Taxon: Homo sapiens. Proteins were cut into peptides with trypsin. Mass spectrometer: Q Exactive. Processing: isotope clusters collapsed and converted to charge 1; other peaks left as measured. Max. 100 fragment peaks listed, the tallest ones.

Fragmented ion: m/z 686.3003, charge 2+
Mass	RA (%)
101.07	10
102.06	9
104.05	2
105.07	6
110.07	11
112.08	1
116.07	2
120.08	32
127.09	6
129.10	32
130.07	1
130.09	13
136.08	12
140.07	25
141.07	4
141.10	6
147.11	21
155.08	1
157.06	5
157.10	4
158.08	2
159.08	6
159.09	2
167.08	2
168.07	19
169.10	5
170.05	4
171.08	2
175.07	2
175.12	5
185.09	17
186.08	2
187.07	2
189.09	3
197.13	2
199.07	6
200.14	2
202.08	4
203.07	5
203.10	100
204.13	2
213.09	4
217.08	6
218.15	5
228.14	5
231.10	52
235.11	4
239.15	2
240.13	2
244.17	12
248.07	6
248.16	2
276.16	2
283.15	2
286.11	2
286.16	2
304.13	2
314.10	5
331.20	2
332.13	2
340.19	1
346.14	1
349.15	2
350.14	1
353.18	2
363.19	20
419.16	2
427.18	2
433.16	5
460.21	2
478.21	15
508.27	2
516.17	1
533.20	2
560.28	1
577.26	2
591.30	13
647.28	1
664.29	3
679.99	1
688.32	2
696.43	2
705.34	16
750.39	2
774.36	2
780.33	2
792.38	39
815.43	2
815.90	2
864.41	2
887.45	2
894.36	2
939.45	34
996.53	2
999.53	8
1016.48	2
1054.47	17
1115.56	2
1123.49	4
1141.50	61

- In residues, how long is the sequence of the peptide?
  12 residues.

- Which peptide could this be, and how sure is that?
  TESDFSNLDSEK - 0.99

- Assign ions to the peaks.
  203.10,a2
1141.50,y10
231.10,b2
792.38,y7
939.45,y8
129.10,y1-H2O
120.08,imm. F
147.11,y1
363.19,y3
1054.47,y9
705.34,y6
478.21,y4
130.09,y1-NH3
591.30,y5
102.06,imm. E
199.07,int ES-H2O
217.08,int ES
203.07,int SD
433.16,b4
228.14,int NL
213.09,b2-H2O
202.08,int SN
1123.49,y10-H2O
235.11,int FS
189.09,int ES-CO
200.14,int NL-CO
276.16,y2
774.36,y7-H2O
688.32,y6-NH3
349.15,int FSN
460.21,y4-H2O
175.07,int SD-CO

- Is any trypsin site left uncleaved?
  No, none.